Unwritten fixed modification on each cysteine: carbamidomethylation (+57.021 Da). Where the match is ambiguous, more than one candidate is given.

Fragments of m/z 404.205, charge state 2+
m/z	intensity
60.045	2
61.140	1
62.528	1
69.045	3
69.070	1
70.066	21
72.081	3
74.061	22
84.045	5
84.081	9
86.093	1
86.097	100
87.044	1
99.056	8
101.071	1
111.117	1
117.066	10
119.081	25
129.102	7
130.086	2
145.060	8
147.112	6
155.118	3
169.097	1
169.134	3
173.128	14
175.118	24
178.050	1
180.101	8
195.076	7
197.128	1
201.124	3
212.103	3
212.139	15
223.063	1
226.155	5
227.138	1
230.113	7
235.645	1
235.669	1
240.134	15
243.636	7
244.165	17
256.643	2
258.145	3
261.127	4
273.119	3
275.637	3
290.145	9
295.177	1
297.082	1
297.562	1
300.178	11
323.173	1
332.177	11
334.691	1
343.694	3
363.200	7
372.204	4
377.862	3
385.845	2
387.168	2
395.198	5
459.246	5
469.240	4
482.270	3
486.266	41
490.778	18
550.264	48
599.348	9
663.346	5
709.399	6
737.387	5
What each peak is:
* 175.118 = y1
* 290.145 = y2
* 550.264 = y4
* 275.637 = y4 2+
* 663.346 = y5
* 332.177 = y5 2+
* 145.060 = b2
* 258.145 = b3
* 273.119 = y2-NH3
* 486.266 = y4-CH4SO
* 243.636 = y4-CH4SO 2+
* 599.348 = y5-CH4SO
* 300.178 = y5-CH4SO 2+
* 323.173 = y5-H2O 2+
* 240.134 = b3-H2O
* 387.168 = b4-H2O
* 117.066 = a2
* 372.204 = prec-CH4SO 2+
* 395.198 = prec-H2O 2+
* 173.128 = internal SI-CO
* 201.124 = internal SI
* 261.127 = internal IM[Oxidation]
* 60.045 = S immonium
* 86.097 = L/I immonium
Call: GSIM[Oxidation]LDR
Confidence: moderate
Measured neutral mass: 806.395 Da

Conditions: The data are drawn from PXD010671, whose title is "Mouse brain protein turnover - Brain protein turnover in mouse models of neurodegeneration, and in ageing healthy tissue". The material is from Mus musculus. The study combines metabolic labelling of live mice with heavy lysine (K6) and proteomic profiling to measure protein turnover and abundance in brain and spinal cord. Mouse models of neurodegeneration (TgCRND8, App NL-F knockin, SOD1-G93A) at presymptomatic and symptomatic ages are compared with age-matched wild-type mice, and ageing wild-type mice are also compared. Conditions of this sample: medium: heavy lysine (13C6-lysine) diet. The proteins had been digested by trypsin. How were the spectra acquired? On Q Exactive, using HCD.